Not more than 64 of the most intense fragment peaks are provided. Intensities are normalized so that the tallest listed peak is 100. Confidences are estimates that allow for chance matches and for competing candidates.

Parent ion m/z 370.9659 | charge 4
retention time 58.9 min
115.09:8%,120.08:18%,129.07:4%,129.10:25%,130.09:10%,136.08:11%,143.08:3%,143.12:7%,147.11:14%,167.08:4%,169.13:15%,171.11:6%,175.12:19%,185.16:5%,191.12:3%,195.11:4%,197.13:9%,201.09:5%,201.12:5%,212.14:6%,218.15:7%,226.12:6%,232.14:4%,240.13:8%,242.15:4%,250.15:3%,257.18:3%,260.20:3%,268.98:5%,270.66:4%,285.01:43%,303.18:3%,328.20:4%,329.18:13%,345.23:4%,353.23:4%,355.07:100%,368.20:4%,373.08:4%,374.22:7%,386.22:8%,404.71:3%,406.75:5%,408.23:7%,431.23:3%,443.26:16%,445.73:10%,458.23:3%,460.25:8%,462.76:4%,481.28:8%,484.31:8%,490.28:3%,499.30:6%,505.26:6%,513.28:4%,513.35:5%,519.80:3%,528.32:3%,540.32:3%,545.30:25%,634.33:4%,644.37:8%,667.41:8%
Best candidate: KEILKAEEPPQAK (prob. 99%)
Mods: none | Intensity explained: 22% | Bonds covered: 6 of 12 | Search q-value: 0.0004 | Observed mass: 1479.834 Da | Stretches of unproven order: K1-L4, K5-E7, P10-Q11
Fragment matches: 129.10 y1-H2O; 130.09 y1-NH3; 147.11 y1; 201.12 y2-NH3; 218.15 y2; 240.13 b2-H2O; 270.66 y5++; 328.20 y3-H2O; 329.18 y3-NH3; 406.75 b7++; 443.26 y4; 484.31 b4; 519.80 b9++; 540.32 y5

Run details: The sample: organism: Synechococcus; treatment: cyanophage infection. Proteins were cut into peptides with trypsin. These are HCD spectra acquired on Q Exactive.